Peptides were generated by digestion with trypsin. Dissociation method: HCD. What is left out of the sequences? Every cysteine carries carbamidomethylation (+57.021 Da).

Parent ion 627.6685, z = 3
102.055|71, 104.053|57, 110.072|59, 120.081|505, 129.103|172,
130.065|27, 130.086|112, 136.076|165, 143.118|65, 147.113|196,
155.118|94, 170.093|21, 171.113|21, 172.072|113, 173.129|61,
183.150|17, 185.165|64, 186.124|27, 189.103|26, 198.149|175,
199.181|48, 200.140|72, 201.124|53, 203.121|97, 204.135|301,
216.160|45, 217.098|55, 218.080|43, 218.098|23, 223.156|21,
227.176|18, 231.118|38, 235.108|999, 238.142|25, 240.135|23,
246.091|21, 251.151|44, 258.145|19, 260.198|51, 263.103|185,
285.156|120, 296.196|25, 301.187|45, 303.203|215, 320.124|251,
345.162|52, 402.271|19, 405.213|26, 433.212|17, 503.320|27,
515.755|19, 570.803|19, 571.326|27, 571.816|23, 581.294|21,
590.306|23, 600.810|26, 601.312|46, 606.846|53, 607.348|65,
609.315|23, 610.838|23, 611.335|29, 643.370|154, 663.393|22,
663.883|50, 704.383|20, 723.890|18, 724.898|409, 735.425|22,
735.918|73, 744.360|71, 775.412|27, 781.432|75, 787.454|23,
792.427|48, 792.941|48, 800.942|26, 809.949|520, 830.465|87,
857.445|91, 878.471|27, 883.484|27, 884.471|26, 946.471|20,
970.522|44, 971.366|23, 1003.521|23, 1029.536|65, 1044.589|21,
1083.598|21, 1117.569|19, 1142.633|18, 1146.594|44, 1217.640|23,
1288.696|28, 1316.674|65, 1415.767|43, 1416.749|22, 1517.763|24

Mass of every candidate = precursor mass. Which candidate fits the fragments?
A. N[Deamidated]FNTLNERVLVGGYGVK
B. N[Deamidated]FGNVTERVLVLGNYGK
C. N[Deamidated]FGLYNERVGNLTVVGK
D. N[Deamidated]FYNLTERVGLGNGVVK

Which one? C, N[Deamidated]FGLYNERVGNLTVVGK. Number of matched b and y ions: 5 for A, 7 for B, 13 for C and 6 for D.

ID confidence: firm, 99%
Assignments:
m/z 102.055: immonium E
m/z 120.081: immonium F
m/z 129.103: y1-H2O
m/z 130.086: y1-NH3
m/z 136.076: immonium Y
m/z 143.118: int GL-CO
m/z 147.113: y1
m/z 171.113: int GL
m/z 172.072: int GN
m/z 173.129: int TV-CO
m/z 186.124: y2-H2O
m/z 201.124: int TV
m/z 204.135: y2
m/z 235.108: a2
m/z 263.103: b2
m/z 285.156: int GNL
m/z 303.203: y3
m/z 320.124: b3
m/z 402.271: y4
m/z 405.213: a4
m/z 433.212: b4
m/z 503.320: y5
m/z 643.370: y12++
m/z 724.898: y13++
m/z 781.432: y14++
m/z 800.942: y15-H2O++
m/z 809.949: y15++
m/z 883.484: y16++